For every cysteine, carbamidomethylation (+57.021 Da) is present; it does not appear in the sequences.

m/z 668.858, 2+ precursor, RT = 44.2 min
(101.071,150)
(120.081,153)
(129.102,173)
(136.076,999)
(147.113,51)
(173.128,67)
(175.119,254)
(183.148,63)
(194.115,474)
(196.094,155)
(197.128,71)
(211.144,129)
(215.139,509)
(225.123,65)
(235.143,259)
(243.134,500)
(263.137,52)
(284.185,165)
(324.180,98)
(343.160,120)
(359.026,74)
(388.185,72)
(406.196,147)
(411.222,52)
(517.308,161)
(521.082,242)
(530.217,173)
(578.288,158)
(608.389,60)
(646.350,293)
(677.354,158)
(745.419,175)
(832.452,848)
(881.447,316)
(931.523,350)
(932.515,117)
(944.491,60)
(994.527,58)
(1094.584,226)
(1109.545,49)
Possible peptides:
#1 ELYVSVESLAAR | 0.99
Formula: C59H97N15O20
Theoretical neutral mass: 1335.7034 Da
Intensity explained: 59%
Backbone bonds with an ion: 7 of 11
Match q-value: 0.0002
Organism: Myxococcus xanthus
Precursor neutral mass: 1335.701 Da
Residues whose order the peaks leave open: E1-L2, S8-A11
Fragment matches: 136.076 imm(Y), 832.452 y8, 215.139 a2, 243.134 b2, 931.523 y9, 646.350 y6, 235.143 internal YV-CO, 175.119 y1, 1094.584 y10, 745.419 y7, 517.308 y5, 406.196 b3, 388.185 b3-H2O, 225.123 b2-H2O, 263.137 internal YV

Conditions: Taxonomy: Myxococcus xanthus DK 1622. Recorded for this sample: strain: DK1622 derivative. The digest was prepared with trypsin. The spectra were recorded on Q Exactive.